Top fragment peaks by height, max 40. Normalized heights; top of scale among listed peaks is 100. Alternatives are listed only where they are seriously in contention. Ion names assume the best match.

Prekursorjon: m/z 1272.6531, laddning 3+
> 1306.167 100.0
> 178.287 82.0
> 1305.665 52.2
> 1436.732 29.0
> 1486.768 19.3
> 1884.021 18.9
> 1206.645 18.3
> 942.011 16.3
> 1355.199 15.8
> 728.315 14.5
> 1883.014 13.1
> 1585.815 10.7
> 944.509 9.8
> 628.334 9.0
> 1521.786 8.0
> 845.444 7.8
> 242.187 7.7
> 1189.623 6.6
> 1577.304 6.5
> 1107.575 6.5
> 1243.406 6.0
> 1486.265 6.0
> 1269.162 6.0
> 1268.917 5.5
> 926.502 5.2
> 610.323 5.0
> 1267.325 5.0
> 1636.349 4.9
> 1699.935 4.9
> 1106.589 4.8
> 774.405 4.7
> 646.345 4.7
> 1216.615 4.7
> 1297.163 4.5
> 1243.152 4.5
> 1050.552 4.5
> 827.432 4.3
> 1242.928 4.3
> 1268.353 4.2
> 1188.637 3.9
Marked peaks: 1883.014 y18, 942.011 y18^2, 1106.589 y21^2 +LTD, 1305.665 y25^2, 1355.199 y26^2 +V, 1436.732 y27^2 +Y, 1486.265 y28^2 +V, 1521.786 y29^2 +A, 1585.815 y30^2 +Q, 646.345 b7, 774.405 b8 +Q, 845.444 b9 +A, 944.509 b10 +V, 1107.575 b11 +Y, 1206.645 b12 +V, 1297.163 y25-NH3^2, 1577.304 y30-NH3^2, 628.334 b7-H2O, 827.432 b9-H2O, 926.502 b10-H2O, 1188.637 b12-H2O, 1189.623 b12-NH3, 1306.167 y25^2+i, 1486.768 y28^2+i, 1884.021 y18+i
Candidate: TGSITSVQAVYVPADDLTDPSPATTFAHLDATVVLSR
Match probability: 60%
Observed mass: 3814.937 Da

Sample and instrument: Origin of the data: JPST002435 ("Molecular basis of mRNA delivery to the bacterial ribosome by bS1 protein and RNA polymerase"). The specimen is from Escherichia coli. Whole-cell cross-linking of E. coli, RpoB pull-down, digestion, peptide size-exclusion chromatography fractionation; LC-MS/MS on Orbitrap Fusion Lumos. Sample details: fraction: peptide SEC fraction 5. The proteins underwent trypsin digestion. The measurements used Orbitrap Fusion Lumos as the mass spectrometer and HCD for fragmentation.